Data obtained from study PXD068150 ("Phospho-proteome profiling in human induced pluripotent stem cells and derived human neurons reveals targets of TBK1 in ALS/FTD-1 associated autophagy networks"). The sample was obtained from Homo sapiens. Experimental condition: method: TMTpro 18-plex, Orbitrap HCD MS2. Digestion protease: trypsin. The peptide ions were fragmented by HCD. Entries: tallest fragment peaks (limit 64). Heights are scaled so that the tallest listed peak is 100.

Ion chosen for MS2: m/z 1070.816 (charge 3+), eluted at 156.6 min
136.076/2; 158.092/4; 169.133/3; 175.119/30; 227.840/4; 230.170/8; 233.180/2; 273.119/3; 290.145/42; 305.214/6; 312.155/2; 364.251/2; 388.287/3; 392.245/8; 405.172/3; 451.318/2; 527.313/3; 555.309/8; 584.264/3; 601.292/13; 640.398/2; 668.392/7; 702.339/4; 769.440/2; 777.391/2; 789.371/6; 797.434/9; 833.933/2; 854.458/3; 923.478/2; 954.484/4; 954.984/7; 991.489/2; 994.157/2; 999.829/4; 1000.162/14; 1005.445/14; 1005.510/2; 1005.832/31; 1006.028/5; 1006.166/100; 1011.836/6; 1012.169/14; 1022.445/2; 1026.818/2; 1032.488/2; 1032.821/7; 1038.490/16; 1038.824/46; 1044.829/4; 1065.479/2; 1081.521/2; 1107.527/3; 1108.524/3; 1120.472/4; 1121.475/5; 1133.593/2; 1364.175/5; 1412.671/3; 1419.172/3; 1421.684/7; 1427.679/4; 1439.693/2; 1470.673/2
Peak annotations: 175.12 [y1 +R], 290.15 [y2 +D], 405.17 [y3 +D], 601.29 [y5 +PV], 702.34 [y6 +T], 789.37 [y7 +S], 1005.45 [y9 +SE], 1120.47 [y10 +D], 954.48 [y14++], 392.25 [b1 +[+304.2071]-S], 555.31 [b2 +Y], 668.39 [b3 +L], 797.43 [b4 +E], 854.46 [b5 +G], 158.09 [y1-NH3], 273.12 [y2-NH3], 584.26 [y5-NH3], 923.48 [b6-H3PO4], 364.25 [a1], 527.31 [a2], 640.40 [a3], 769.44 [a4], 312.16 [int PVD], 136.08 [imm Y], 305.21 [whole tag], 954.98 [y14++ M+1], 1121.48 [y10 M+1]
Proposed peptide: [+304.2071]-SYLEGS[+79.9663]S[+79.9663]DNQLK[+304.2071]DSESTPVDDR
Confidence: 0.99
Mods: a TMTpro tag on the N-terminus, phosphorylation on S6, phosphorylation on S7 and a TMTpro tag on K12 | Theoretical neutral mass: 3209.4300 Da | Explained intensity: 38% | Bonds covered: 14 of 21 | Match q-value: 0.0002 | Species: Homo sapiens | Stretches of unproven order: S6-D8, N9-K12, S14-E15, P18-V19